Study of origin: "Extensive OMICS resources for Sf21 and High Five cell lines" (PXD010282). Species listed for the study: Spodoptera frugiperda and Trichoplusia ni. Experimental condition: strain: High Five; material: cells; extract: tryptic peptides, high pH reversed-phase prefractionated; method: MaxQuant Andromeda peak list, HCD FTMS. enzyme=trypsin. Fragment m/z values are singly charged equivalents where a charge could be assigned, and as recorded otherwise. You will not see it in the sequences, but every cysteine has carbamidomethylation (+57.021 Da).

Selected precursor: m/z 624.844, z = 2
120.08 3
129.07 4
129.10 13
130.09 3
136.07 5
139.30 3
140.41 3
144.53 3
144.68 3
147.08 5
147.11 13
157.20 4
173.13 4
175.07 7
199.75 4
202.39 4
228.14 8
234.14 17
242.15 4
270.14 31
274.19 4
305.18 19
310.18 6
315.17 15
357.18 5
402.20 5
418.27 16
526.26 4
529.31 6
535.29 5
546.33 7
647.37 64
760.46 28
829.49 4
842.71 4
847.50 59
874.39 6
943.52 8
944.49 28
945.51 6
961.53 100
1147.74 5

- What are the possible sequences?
  * SSINSLTQIASK (very high)

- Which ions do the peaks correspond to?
  129.10 y1-H2O, 130.09 y1-NH3, 147.08 a2, 147.11 y1, 175.07 b2, 228.14 internal IN, 234.14 y2, 242.15 internal QI, 270.14 b3-H2O, 305.18 y3, 315.17 internal SIN, 402.20 b4, 418.27 y4, 529.31 y5-NH3, 546.33 y5, 647.37 y6, 760.46 y7, 829.49 y8-H2O, 847.50 y8, 943.52 y9-H2O, 944.49 b9, 961.53 y9

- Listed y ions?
  y1, y2, y3, y4, y5, y6, y7, y8 and y9.

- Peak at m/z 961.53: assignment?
  You are looking at y9 at m/z 961.53, which corresponds to the last 9 residues (NSLTQIASK), charge 1+.

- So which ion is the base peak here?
  The ion y9 accounts for m/z 961.53: the last 9 residues (NSLTQIASK), charge 1+.

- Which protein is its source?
  Delta(14)-sterol reductase (LOC113505366, A0A7E5WSQ4, Trichoplusia ni), residues 240 to 251.